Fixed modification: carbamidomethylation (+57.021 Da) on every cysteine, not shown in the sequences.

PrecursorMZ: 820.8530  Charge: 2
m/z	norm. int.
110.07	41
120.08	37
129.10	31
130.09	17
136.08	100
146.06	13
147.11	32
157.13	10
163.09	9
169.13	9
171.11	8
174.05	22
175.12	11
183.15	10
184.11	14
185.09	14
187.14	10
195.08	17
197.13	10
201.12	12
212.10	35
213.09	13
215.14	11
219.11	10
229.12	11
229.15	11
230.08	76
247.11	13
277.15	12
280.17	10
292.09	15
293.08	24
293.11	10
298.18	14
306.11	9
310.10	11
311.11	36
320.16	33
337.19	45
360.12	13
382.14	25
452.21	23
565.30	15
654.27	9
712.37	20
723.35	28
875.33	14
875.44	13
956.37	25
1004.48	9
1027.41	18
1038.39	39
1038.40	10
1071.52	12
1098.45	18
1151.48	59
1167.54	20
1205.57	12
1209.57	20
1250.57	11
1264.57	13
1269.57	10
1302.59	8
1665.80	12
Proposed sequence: NPDM[Oxidation]YEYFLDW[Trp->Kynurenin]K (0.90)
Calculated mass: 1639.6865 Da
Precursor error: +3.0 ppm
Intensity explained: 38%
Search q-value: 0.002
Order not fixed by the main ion series: N1-P2, D3-M4, E6-Y7
Annotated peaks: 147.11 y(1) | 337.19 y(2) | 452.21 y(3) | 565.30 y(4) | 712.37 y(5) | 1004.48 y(7) | 1167.54 y(8) | 212.10 b(2) | 129.10 y(1)-H2O | 130.09 y(1)-NH3 | 320.16 y(2)-NH3 | 1250.57 y(9)-CH4SO | 195.08 b(2)-NH3 | 310.10 b(3)-NH3 | 184.11 a(2) | 360.12 int(PDM[Oxidation]) | 120.08 imm(F) | 136.08 imm(Y)

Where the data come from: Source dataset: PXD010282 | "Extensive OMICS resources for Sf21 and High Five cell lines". The study's record names Spodoptera frugiperda and Trichoplusia ni. Digested with trypsin. Processing: isotope clusters collapsed and converted to charge 1; other peaks left as measured.